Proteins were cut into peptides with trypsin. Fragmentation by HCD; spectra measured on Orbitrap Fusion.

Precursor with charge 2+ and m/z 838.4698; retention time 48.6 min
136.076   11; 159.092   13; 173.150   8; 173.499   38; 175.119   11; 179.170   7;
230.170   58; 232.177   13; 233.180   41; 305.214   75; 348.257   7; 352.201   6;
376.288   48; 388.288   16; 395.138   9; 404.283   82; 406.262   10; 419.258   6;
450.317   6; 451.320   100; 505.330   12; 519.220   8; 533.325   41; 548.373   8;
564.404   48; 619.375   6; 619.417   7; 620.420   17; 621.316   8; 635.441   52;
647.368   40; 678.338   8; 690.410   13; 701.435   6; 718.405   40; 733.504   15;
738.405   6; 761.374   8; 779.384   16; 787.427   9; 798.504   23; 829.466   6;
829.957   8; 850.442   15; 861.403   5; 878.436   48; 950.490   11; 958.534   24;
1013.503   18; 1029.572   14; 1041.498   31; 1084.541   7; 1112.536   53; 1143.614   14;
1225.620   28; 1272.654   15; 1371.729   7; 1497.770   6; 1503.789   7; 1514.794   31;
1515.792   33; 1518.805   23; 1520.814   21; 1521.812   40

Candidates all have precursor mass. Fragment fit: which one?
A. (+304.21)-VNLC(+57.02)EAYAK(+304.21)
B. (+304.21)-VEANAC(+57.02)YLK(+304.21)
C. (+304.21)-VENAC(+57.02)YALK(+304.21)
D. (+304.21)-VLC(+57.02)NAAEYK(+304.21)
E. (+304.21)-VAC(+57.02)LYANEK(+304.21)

Chosen: C ((+304.21)-VENAC(+57.02)YALK(+304.21)).

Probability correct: 99%
Peaks accounted for: 451.320 y1 | 564.404 y2 | 635.441 y3 | 798.504 y4 | 958.534 y5 | 1029.572 y6 | 1143.614 y7 | 1272.654 y8 | 404.283 b1 | 533.325 b2 | 647.368 b3 | 718.405 b4 | 878.436 b5 | 1041.498 b6 | 1112.536 b7 | 1225.620 b8 | 861.403 b5-NH3 | 376.288 a1 | 505.330 a2 | 619.375 a3 | 690.410 a4 | 850.442 a5 | 1013.503 a6 | 1084.541 a7 | 829.466 precursor-H2O^2+ | 829.957 precursor-NH3^2+ | 395.138 internal AC(+57.02)Y | 136.076 imm Y | 305.214 tag ion